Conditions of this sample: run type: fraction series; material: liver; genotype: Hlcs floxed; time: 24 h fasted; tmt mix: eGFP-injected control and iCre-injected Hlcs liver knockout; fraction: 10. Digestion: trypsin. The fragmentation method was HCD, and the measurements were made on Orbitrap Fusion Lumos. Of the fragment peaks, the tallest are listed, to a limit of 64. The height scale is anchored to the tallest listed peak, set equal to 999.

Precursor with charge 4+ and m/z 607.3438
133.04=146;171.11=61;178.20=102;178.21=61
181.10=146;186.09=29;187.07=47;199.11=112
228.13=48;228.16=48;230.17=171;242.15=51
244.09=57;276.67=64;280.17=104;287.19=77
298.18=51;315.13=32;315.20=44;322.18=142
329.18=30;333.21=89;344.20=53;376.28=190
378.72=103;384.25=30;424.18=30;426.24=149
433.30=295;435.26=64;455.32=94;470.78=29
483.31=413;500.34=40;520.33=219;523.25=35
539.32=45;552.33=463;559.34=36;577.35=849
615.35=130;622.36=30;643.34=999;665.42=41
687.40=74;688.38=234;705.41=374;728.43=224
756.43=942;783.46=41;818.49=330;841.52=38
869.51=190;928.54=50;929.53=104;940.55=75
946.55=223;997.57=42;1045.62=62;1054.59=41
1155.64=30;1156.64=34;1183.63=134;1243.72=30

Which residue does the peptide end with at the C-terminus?
Lysine, K.

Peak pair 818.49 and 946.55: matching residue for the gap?
The gap equals 128.06 and corresponds to glutamine (Q), which has a residue mass of 128.06.

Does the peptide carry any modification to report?
Affirmative: a TMT 6/10/11-plex tag on the N-terminus, carbamidomethylation on C4 and a TMT 6/10/11-plex tag on K20.

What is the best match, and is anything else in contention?
  (tmt)-GPVC(cam)LLAGGEPTVQLQGSGK(tmt) [confident, 99%]

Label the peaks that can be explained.
ion	m/z
b4	643.34
b5	756.43
y4	577.35
b3	483.31
y5	705.41
y6	818.49
y2	433.30
y5-NH3	688.38
a5	728.43
y7	946.55
y3	520.33
b6	869.51
y1	376.28
tag ion	230.17
int. PTVQ	426.24
int. PT-H2O	181.10
C(cam) immonium	133.04
b10	1183.63
a4	615.35
int. PT	199.11
int. PTV-H2O	280.17
y7-NH3	929.53
a3	455.32
b1	287.19
b7	940.55
y5-H2O	687.40
y8	1045.62
int. PT-CO	171.11
int. GGE	244.09
y5-H2O^2	344.20
int. QL	242.15
int. PTV	298.18
y7-H2O	928.54
int. VQ	228.13
int. GE	187.07
int. PTVQL	539.32
b8	997.57
b9	1054.59
a6	841.52
y4-H2O	559.34
a10 iso1	1156.64
int. AGGE	315.13
a10	1155.64
y10^2	622.36
y10	1243.72
b2	384.25
int. TVQ	329.18
int. QG	186.09

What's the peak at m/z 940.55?
m/z 940.55 is b7: the first 7 residues (GPVCLLA), charge 1+.

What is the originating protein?
Glycerate kinase (Glyctk, Q8QZY2), residues 400 to 419.